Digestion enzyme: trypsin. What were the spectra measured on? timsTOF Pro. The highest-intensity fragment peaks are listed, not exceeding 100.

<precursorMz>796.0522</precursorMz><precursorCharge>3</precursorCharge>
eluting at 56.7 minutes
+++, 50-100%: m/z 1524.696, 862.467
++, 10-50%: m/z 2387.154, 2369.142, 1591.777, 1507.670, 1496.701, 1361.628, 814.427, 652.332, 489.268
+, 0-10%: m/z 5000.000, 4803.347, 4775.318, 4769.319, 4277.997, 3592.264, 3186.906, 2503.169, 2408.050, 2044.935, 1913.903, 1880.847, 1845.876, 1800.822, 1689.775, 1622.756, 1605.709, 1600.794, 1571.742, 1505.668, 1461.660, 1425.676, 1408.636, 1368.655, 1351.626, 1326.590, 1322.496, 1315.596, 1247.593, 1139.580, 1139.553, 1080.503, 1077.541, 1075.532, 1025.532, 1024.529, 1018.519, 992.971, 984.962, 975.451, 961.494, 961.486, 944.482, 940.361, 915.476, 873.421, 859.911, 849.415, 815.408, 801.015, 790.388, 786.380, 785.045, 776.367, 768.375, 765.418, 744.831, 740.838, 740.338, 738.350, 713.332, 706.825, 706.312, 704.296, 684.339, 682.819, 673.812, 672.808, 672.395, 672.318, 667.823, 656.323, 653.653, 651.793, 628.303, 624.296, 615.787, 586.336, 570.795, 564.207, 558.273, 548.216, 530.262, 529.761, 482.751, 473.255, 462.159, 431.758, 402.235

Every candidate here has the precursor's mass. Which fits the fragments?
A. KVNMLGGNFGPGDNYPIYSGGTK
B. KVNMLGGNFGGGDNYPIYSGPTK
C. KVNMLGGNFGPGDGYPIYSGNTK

The answer is B, KVNMLGGNFGGGDNYPIYSGPTK. The counts of b and y ions that match are 11 for A, 25 for B and 12 for C.

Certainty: near certain
Assigned peaks:
- y(4)+, 402.24
- y(5)+, 489.27
- y(6)+, 652.33
- y(7)+, 765.42
- y(8)+, 862.47
- y(9)+, 1025.53
- y(10)+, 1139.58
- y(12)++, 656.32
- y(13)+, 1368.66
- y(14)+, 1425.68
- y(14)++, 713.33
- y(18)+, 1800.82
- y(19)+, 1913.90
- y(20)+, 2044.94
- b(4)+, 473.26
- b(5)+, 586.34
- b(8)+, 814.43
- b(9)+, 961.49
- b(10)+, 1018.52
- b(11)+, 1075.53
- b(13)+, 1247.59
- b(13)++, 624.30
- b(14)+, 1361.63
- b(15)+, 1524.70
- b(19)++, 992.97
- y(13)-NH3+, 1351.63
- y(14)-NH3+, 1408.64
- b(11)-NH3++, 529.76
- b(12)-NH3++, 558.27
- b(13)-NH3++, 615.79
- b(14)-H2O++, 672.32
- b(14)-NH3++, 672.81
- b(15)-NH3+, 1507.67
- b(18)-NH3+, 1880.85
- a(15)+, 1496.70
- prec-NH3+++, 790.39